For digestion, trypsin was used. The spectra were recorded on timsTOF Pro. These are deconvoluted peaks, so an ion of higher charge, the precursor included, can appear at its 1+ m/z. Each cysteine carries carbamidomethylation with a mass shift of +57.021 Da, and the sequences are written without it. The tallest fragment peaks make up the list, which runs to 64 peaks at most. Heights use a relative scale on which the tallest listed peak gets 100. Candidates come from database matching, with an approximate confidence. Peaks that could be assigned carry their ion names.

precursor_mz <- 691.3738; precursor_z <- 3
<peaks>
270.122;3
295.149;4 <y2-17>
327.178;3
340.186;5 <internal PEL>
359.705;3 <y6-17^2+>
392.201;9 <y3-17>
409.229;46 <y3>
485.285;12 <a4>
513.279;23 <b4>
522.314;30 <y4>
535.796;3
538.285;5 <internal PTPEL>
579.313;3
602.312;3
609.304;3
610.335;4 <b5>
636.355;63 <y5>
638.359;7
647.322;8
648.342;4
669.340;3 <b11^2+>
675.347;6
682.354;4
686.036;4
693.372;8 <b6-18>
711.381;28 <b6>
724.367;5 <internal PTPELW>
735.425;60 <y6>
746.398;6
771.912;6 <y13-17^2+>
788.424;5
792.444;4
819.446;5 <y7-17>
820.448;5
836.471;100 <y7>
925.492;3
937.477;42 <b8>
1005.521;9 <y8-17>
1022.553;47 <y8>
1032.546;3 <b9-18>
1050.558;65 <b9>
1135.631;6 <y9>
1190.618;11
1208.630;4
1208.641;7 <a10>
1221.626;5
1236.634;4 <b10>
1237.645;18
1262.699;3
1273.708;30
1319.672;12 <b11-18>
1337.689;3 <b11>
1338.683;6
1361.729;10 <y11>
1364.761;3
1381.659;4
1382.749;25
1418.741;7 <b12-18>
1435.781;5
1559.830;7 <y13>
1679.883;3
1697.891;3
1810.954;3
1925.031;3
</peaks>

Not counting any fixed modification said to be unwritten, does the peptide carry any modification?
The answer is no.

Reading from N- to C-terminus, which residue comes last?
Arginine, written R.

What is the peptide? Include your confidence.
YVLHPTPELWTVNLPHR
Posterior probability: 99%
Runners-up: nothing close

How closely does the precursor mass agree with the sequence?
Theory gives m/z 691.3741; the error is then -0.4 ppm.

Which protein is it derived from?
tRNA (adenine(58)-N(1))-methyltransferase catalytic subunit TRMT61A (Trmt61a, Q80XC2), residues 67 to 83.

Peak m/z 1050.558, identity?
m/z 1050.558 is assigned as b9, that is, the first 9 residues (YVLHPTPEL), charge 1+.

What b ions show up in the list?
b4, b5, b6, b8, b9, b10 and b11.